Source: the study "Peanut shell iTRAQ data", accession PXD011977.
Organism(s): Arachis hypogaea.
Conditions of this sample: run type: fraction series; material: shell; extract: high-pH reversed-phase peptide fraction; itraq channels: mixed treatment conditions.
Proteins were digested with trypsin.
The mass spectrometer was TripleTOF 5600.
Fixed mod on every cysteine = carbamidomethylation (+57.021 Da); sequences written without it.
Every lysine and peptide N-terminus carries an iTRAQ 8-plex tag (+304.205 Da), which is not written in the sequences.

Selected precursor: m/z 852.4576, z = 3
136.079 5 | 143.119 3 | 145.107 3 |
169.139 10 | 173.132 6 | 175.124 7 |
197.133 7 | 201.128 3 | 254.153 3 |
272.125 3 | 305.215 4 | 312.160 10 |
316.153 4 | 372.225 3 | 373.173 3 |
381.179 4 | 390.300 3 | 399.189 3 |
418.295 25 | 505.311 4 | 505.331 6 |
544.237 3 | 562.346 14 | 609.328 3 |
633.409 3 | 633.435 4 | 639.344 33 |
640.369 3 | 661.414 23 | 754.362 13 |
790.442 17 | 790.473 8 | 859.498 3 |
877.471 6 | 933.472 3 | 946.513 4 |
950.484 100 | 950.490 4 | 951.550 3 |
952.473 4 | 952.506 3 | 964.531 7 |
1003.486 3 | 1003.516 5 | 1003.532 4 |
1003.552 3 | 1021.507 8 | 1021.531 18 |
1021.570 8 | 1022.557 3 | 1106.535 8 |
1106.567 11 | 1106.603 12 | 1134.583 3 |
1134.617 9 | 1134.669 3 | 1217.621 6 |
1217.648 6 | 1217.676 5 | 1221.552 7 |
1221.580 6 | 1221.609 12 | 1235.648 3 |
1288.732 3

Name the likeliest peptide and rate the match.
{"ISGVESSGLTVDGVPVDSYLTR": 0.99}

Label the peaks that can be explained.
- 639.344: y5
- 418.295: b1
- 661.414: b4
- 1021.531: b8
- 562.346: b3
- 754.362: y6
- 1221.609: y11
- 1106.567: y10
- 1134.617: b9
- 790.473: b5
- 964.531: b7
- 505.331: b2
- 1217.676: b10-H2O
- 950.490: y8
- 1003.532: b8-H2O
- 946.513: b7-H2O
- 399.189: int. PVDS
- 272.125: int. VDG
- 859.498: b6-H2O
- 933.472: y8-NH3
- 390.300: a1
- 372.225: y3-NH3

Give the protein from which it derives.
V-type proton ATPase subunit C (Ahy_B06g084560, A0A444YS81), residues 83 to 104 (shared; other genes: 1).

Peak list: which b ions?
b1, b2, b3, b4, b5, b7, b8 and b9.

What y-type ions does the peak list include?
y5, y6, y8, y10 and y11.

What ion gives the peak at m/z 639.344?
m/z 639.344 is due to y5, that is, the last 5 residues (SYLTR), charge 1+.